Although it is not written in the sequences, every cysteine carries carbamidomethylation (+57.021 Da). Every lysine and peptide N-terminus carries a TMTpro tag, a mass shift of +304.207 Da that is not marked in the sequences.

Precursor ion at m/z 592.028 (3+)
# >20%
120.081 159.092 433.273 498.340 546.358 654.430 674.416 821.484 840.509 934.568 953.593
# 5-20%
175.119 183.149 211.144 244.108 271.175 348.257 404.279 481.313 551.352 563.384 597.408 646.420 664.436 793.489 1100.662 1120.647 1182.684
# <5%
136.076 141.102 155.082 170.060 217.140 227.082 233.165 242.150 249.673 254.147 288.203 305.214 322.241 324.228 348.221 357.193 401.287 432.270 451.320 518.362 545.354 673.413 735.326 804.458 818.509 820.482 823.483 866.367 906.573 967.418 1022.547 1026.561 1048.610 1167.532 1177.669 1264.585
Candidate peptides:
1) QLQFLWGVPLIR | 99%
Mods: only the fixed ones; Theoretical neutral mass: 1773.0626 Da; Share of listed intensity explained: 86%; Bond coverage: 11 of 11; Precursor neutral mass: 1773.062 Da; Order not fixed by the main ion series: none
Peak labels: {"175.119": "y1", "288.203": "y2", "401.287": "y3", "498.340": "y4", "249.673": "y4^2", "597.408": "y5", "654.430": "y6", "840.509": "y7", "953.593": "y8", "1100.662": "y9", "433.273": "b1", "546.358": "b2", "674.416": "b3", "821.484": "b4", "934.568": "b5", "1120.647": "b6", "1177.669": "b7", "271.175": "y2-17", "481.313": "y4-17", "823.483": "y7-17", "804.458": "b4-17", "518.362": "a2", "646.420": "a3", "793.489": "a4", "906.573": "a5", "183.149": "internal PL-28", "211.144": "internal PL", "242.150": "internal LQ", "244.108": "internal WG", "324.228": "internal PLI", "357.193": "internal LWG", "120.081": "imm(F)", "159.092": "imm(W)", "305.214": "intact tag"}

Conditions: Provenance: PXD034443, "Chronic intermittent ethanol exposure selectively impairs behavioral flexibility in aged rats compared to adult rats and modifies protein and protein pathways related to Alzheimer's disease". Species of origin: Rattus norvegicus. Experimental condition: material: hippocampus; time: aged (70 weeks old at start); tmt mix: ethanol gavage and water gavage rats; fraction: 4. The proteins had been digested by trypsin. Note that the instrument was Q Exactive HF.